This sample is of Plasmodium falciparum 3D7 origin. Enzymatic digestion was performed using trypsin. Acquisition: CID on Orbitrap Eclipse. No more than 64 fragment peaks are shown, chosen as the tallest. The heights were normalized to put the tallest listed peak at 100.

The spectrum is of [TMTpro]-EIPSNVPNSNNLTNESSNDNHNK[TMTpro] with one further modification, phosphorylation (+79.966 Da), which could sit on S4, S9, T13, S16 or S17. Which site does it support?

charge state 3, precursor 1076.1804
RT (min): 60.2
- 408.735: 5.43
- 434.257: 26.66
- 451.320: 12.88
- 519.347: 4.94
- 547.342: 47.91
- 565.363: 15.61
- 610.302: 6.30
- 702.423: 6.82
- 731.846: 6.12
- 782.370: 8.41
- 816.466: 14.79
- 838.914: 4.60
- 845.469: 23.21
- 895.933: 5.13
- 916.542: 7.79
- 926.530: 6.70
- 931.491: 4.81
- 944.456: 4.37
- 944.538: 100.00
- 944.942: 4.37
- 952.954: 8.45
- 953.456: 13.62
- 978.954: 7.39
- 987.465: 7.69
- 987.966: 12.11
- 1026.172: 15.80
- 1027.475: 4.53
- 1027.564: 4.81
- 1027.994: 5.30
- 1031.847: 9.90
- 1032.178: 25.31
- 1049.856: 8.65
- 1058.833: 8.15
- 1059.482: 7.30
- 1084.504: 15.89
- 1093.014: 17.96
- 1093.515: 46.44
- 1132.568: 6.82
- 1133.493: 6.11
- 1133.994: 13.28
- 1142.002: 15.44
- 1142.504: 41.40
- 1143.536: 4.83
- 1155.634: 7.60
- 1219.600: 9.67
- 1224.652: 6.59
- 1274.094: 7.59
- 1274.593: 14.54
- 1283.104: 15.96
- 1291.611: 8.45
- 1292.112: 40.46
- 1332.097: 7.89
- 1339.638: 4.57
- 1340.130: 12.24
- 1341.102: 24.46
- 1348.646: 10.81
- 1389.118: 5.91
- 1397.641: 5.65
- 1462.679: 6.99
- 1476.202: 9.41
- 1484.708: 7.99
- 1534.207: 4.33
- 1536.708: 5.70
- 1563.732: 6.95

S9 accounts for y11++ at 782.370, y14++ at 952.954 and y11 at 1563.732, which T13 cannot do. The modification must be on S9, not on S4, to fit b5 at 845.469, b6 at 944.538 and y17++ at 1142.002. What is seen for y14++ at 952.954, y8 at 1219.600 and y9 at 1348.646 fits S9 and does not fit S16. Modification site S9, peptide [TMTpro]-EIPSNVPNS[Phospho]NNLTNESSNDNHNK[TMTpro].

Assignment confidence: near certain, 99%
Marked peaks: 451.320 y1; 565.363 y2; 702.423 y3; 816.466 y4; 408.735 y4++; 931.491 y5; 1132.568 y7; 1219.600 y8; 610.302 y8++; 1348.646 y9; 1462.679 y10; 731.846 y10++; 1563.732 y11; 782.370 y11++; 838.914 y12++; 895.933 y13++; 952.954 y14++; 1142.002 y17++; 434.257 b1; 547.342 b2; 845.469 b5; 944.538 b6; 1155.634 b8; 987.465 y15-H3PO4++; 1093.014 y17-H3PO4++; 1133.493 y17-NH3++; 1291.611 y21-H3PO4++; 1332.097 y21-NH3++; 926.530 b6-H2O; 1224.652 b9-H3PO4; 519.347 a2; 916.542 a6; 953.456 y14++ 13C; 987.966 y15-H3PO4++ 13C; 1133.994 y17-NH3++ 13C; 1142.504 y17++ 13C